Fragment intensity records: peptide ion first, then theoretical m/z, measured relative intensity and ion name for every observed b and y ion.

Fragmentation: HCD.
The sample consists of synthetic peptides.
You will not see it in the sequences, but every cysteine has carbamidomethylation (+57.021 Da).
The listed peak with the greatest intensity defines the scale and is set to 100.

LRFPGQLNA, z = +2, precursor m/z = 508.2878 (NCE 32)
699.394 : 100 [b6]
812.478 : 40 [b7]
204.098 : 24 [y2]
350.200 : 20 [b6++]
571.335 : 17 [b5]
417.261 : 14 [b3]
270.192 : 12 [b2]
406.742 : 7 [b7++]
286.171 : 3 [b5++]
317.182 : 3 [y3]
599.315 : 3 [y6]
926.521 : 3 [b8]
463.764 : 2 [b8++]
746.383 : 2 [y7]
514.314 : 1 [b4]
902.484 : 1 [y8]

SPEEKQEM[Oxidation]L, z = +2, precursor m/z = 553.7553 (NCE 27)
510.239 : 100 [y8++]
488.208 : 58 [b8++]
922.419 : 40 [y7]
185.092 : 29 [b2]
793.376 : 27 [y6]
828.373 : 22 [b7]
279.137 : 17 [y2]
664.333 : 17 [y5]
314.135 : 15 [b3]
443.177 : 11 [b4]
975.409 : 11 [b8]
536.238 : 8 [y4]
699.331 : 8 [b6]
132.102 : 6 [y1]
414.690 : 5 [b7++]
571.272 : 4 [b5]
408.180 : 3 [y3]
461.713 : 3 [y7++]
1019.471 : 3 [y8]
286.140 : 1 [b5++]

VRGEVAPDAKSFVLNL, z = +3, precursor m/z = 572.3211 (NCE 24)
612.346 : 100 [b6]
678.867 : 66 [b13++]
735.409 : 55 [b14++]
246.145 : 38 [y2]
792.431 : 37 [b15++]
541.309 : 29 [b5]
132.102 : 24 [y1]
552.308 : 17 [y10++]
629.333 : 13 [b12++]
895.463 : 13 [b9]
306.677 : 9 [b6++]
824.426 : 9 [b8]
359.229 : 5 [y3]
442.241 : 5 [b4]
1103.609 : 5 [y10]
555.799 : 4 [b11++]
1023.558 : 4 [b10]
355.203 : 2 [b7++]
512.283 : 2 [b10++]
820.493 : 2 [y7]
1006.557 : 2 [y9]
256.177 : 1 [b2]
271.158 : 1 [b5++]
412.717 : 1 [b8++]
448.235 : 1 [b9++]
709.399 : 1 [b7]
891.530 : 1 [y8]

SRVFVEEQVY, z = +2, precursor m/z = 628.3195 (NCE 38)
718.388 : 100 [b6]
847.431 : 97 [b7]
975.489 : 97 [b8]
589.346 : 66 [b5]
182.081 : 57 [y1]
490.277 : 34 [b4]
281.150 : 17 [y2]
244.140 : 10 [b2]
343.209 : 7 [b3]
359.698 : 5 [b6++]
424.219 : 5 [b7++]
1074.558 : 5 [b9]
295.176 : 2 [b5++]
537.783 : 2 [b9++]

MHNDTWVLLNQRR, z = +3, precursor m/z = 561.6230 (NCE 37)
707.881 : 100 [y11++]
593.346 : 53 [y9++]
269.107 : 52 [b2]
650.860 : 26 [y10++]
175.119 : 19 [y1]
776.411 : 16 [y12++]
542.822 : 8 [y8++]
686.406 : 6 [y5]
400.248 : 5 [y6++]
573.322 : 4 [y4]
799.490 : 4 [y6]
383.150 : 3 [b3]
449.783 : 3 [y7++]
785.304 : 2 [b6]
898.558 : 2 [y7]
343.706 : 1 [y5++]

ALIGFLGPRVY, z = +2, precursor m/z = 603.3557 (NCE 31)
908.499 : 100 [y8]
591.325 : 93 [y5]
704.409 : 50 [y6]
185.128 : 44 [b2]
1021.583 : 33 [y9]
534.303 : 23 [y4]
851.477 : 23 [y7]
502.302 : 16 [b5]
355.234 : 10 [b4]
182.081 : 9 [y1]
298.213 : 8 [b3]
511.295 : 5 [y9++]
281.150 : 2 [y2]
426.242 : 2 [y7++]
615.386 : 2 [b6]
925.562 : 2 [b9]
1024.630 : 2 [b10]
352.708 : 1 [y6++]

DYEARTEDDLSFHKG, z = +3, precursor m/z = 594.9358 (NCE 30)
752.855 : 100 [y13++]
688.334 : 41 [y12++]
575.294 : 33 [y5]
279.098 : 22 [b2]
1095.422 : 19 [b9]
341.193 : 15 [y3]
204.134 : 14 [y2]
488.262 : 8 [y4]
288.150 : 7 [y5++]
344.692 : 7 [y6++]
408.140 : 6 [b3]
980.396 : 6 [b8]
402.206 : 5 [y7++]
652.815 : 5 [y11++]
803.405 : 5 [y7]
918.432 : 5 [y8]
635.278 : 3 [b5]
834.387 : 3 [y14++]
459.719 : 2 [y8++]
490.701 : 2 [b8++]

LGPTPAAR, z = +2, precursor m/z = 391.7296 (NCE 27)
414.246 : 100 [y4]
306.677 : 51 [y6++]
669.368 : 34 [y7]
171.113 : 24 [b2]
612.346 : 22 [y6]
515.294 : 15 [y5]
207.627 : 14 [y4++]
335.188 : 5 [y7++]
175.119 : 3 [y1]
258.150 : 2 [y5++]
317.193 : 2 [y3]
369.213 : 2 [b4]

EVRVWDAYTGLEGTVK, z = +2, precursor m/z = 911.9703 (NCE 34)
785.394 : 100 [b6]
147.113 : 88 [y1]
1177.564 : 75 [b10]
246.181 : 50 [y2]
404.250 : 50 [y4]
856.431 : 50 [b7]
1019.495 : 50 [b8]
1038.547 : 50 [y10]
1290.648 : 38 [b11]
385.219 : 25 [b3]
533.293 : 25 [y5]
670.367 : 25 [b5]
703.398 : 25 [y7]
847.449 : 25 [y15++]
1419.690 : 25 [b12]
804.446 : 12 [y8]
1577.759 : 12 [b14]

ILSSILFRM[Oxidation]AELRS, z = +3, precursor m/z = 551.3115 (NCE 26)
713.380 : 100 [y12++]
769.922 : 18 [y13++]
227.175 : 15 [b2]
669.864 : 8 [y11++]
569.805 : 6 [y9++]
513.263 : 3 [y8++]
626.348 : 3 [y10++]
314.207 : 2 [b3]
375.235 : 2 [y3]

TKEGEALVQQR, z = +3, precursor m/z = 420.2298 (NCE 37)
431.236 : 100 [y3]
530.305 : 90 [y4]
175.119 : 32 [y1]
303.178 : 23 [y2]
616.294 : 18 [b6]
230.150 : 11 [b2]
643.389 : 11 [y5]
729.378 : 7 [b7]
359.193 : 6 [b3]
545.257 : 6 [b5]
416.214 : 3 [b4]
714.426 : 3 [y6]
265.656 : 1 [y4++]

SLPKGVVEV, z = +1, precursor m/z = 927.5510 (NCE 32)
727.435 : 100 [y7]
582.361 : 47 [b6]
483.293 : 20 [b5]
681.429 : 20 [b7]
810.472 : 11 [b8]
630.382 : 6 [y6]
201.123 : 4 [b2]
298.176 : 3 [b3]
247.129 : 2 [y2]
426.271 : 2 [b4]
840.519 : 2 [y8]

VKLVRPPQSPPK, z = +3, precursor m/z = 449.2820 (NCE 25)
559.838 : 100 [y10++]
503.296 : 14 [y9++]
623.885 : 12 [y11++]
228.171 : 7 [b2]
341.218 : 4 [y3]
341.255 : 2 [b3]
453.761 : 2 [y8++]
551.840 : 2 [b10++]
750.414 : 1 [y7]